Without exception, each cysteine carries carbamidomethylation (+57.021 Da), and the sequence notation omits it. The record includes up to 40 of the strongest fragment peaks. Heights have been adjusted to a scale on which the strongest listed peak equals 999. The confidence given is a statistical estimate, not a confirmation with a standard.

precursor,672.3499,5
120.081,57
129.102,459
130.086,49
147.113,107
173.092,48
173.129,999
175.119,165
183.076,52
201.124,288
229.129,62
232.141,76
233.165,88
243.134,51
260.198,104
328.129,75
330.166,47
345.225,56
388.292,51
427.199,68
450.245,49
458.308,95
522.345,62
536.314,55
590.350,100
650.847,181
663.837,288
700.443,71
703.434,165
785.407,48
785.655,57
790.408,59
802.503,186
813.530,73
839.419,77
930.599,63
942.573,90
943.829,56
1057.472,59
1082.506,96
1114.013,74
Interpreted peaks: 147.113 [y1 +K]; 260.198 [y2 +L]; 388.292 [y3 +K]; 590.350 [y5 +SD]; 703.434 [y6 +L]; 802.503 [y7 +V]; 930.599 [y8 +K]; 522.345 [y9++ +I]; 201.124 [b2 +SL]; 330.166 [b3 +E]; 129.102 [y1-H2O]; 130.086 [y1-NH3]; 839.419 [b8-H2O]; 173.129 [a2]; 243.134 [LE internal]
Top hit: SLEAQAEKYSQKEDRYEEEIKVLSDKLK as its M+1 isotope
Posterior probability: 90%
Monoisotopic mass: 3355.7147 Da
Explained intensity: 57%
Protein: Tropomyosin alpha-1 chain (TPM1, P09493)
Location: 206-233
Organism: Homo sapiens
Measured neutral mass: 3356.713 Da (M+1 peak)
Order taken from the database: S1-L2, A4-E19, S24-D25

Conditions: The sample was sourced from Homo sapiens. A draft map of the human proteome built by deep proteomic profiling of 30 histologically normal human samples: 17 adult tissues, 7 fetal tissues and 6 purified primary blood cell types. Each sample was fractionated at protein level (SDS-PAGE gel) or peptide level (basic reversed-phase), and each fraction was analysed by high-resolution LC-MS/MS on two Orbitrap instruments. Conditions of this sample: clinical group: histologically normal; time: fetal; material: heart; extract: basic reversed-phase peptide fractionation; method: basic reversed-phase fractionation, LTQ Orbitrap Elite; fraction: 18. The proteins had been digested by trypsin. Fragmentation method: HCD.